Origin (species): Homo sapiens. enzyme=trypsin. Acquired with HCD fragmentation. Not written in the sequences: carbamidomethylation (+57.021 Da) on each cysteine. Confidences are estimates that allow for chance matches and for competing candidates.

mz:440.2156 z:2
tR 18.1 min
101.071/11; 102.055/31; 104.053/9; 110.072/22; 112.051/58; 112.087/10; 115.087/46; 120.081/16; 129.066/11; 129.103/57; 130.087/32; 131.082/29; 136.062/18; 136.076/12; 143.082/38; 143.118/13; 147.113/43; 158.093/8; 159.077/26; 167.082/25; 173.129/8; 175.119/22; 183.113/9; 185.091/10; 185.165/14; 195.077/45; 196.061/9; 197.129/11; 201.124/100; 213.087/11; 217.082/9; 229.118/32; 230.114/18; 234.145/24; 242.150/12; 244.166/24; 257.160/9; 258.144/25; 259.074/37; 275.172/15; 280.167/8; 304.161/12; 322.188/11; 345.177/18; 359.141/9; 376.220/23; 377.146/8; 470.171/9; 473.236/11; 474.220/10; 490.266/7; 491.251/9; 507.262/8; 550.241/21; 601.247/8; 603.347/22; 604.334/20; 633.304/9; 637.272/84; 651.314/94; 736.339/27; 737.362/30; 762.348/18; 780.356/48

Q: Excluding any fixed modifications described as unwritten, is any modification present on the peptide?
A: No modifications to list.

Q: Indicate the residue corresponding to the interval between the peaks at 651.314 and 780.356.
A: That is a gap of 129.042, so it matches glutamate (E) (residue mass 129.043).

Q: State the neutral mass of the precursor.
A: 878.417 Da, the result of (m/z minus 1.00728) times 2.

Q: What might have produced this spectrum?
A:
#1 VEGSMTQK, probability 99%

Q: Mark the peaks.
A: [(201.124, "a2"), (651.314, "y6"), (129.103, "y1-18"), (780.356, "y7"), (147.113, "y1"), (229.118, "b2"), (130.087, "y1-17"), (102.055, "immonium E"), (258.144, "a3"), (376.220, "y3"), (762.348, "y7-18"), (275.172, "y2"), (101.071, "immonium Q"), (633.304, "y6-18"), (104.053, "immonium M"), (257.160, "y2-18"), (377.146, "internal GSMT"), (507.262, "y4")]

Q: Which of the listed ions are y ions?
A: y1, y2, y3, y4, y6 and y7.

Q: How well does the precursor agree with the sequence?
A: Calculated m/z 440.2157 implies an error of -0.1 ppm.